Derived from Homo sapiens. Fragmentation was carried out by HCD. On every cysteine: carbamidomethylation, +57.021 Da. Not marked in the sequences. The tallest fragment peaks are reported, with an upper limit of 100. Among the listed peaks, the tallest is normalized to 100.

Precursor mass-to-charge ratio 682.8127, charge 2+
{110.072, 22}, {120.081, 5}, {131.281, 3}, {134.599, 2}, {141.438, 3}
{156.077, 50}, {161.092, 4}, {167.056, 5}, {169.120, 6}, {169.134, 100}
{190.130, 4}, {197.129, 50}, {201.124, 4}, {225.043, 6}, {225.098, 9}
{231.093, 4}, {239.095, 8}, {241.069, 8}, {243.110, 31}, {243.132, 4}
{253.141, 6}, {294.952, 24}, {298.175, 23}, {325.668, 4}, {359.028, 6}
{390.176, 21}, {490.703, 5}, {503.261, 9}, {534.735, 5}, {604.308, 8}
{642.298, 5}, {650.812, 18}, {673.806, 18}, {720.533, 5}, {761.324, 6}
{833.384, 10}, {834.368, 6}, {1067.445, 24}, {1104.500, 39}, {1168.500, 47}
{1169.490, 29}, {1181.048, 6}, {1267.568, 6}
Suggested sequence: PVTSM(ox)NDTLFSH
Probability correct: 0.99
Calculated mass: 1363.6078 Da; Matched intensity: 77%; Cleavages seen: 10 of 11; Source protein: Dystrobrevin alpha (DTNA, Q9Y4J8); Protein positions: 341-352; Species: Homo sapiens; Observed mass: 1363.611 Da; Order taken from the database: N6-D7
Annotated peaks: Imm-H (110.072), Imm-F (120.081), y1+ (156.077), a2+ (169.134), b2+ (197.129), VT internal (201.124), y2-H2O+ (225.098), y2+ (243.110), b3+ (298.175), y3+ (390.176), y8++ (490.703), y4+ (503.261), y5+ (604.308), precursor-CH4SO++ (650.812), precursor-H2O++ (673.806), b7+ (761.324), y7+ (833.384), y9+ (1067.445), b10-H2O+ (1104.500), y10+ (1168.500), y11+ (1267.568)